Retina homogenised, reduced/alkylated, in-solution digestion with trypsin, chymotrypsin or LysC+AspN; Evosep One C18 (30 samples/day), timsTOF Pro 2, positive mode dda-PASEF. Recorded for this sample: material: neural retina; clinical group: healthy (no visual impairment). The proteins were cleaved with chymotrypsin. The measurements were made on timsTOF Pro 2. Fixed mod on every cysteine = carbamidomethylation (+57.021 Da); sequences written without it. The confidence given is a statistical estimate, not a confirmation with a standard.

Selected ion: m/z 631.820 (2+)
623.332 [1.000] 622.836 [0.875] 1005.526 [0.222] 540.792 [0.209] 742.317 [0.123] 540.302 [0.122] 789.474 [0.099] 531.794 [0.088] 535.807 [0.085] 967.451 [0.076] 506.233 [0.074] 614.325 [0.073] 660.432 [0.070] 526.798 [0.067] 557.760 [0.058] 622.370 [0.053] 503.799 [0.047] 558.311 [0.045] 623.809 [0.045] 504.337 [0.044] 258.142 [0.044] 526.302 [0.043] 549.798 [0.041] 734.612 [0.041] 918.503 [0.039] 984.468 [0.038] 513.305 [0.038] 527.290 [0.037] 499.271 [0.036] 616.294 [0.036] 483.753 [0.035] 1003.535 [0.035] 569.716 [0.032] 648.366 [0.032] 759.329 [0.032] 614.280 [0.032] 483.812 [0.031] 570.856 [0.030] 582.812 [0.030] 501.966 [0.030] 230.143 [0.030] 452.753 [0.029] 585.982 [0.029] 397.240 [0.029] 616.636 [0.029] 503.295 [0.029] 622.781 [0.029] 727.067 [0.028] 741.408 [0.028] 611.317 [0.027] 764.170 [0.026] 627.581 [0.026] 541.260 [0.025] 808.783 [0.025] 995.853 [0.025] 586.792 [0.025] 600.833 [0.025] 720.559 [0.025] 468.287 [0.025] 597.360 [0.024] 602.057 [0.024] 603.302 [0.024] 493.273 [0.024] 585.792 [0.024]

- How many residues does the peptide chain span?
  Peptide length = 10 residues.

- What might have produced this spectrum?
  QESEERPKLF
Confidence: 99%

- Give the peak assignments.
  {"b8-H2O(2+)": 483.75, "y4": 504.34, "precursor-H2O(2+)": 622.84, "precursor-NH3(2+)": 623.33, "y5": 660.43, "b6-NH3": 742.32, "b6": 759.33, "y6": 789.47, "y7": 918.50, "b8-NH3": 967.45, "b8": 984.47, "y8": 1005.53}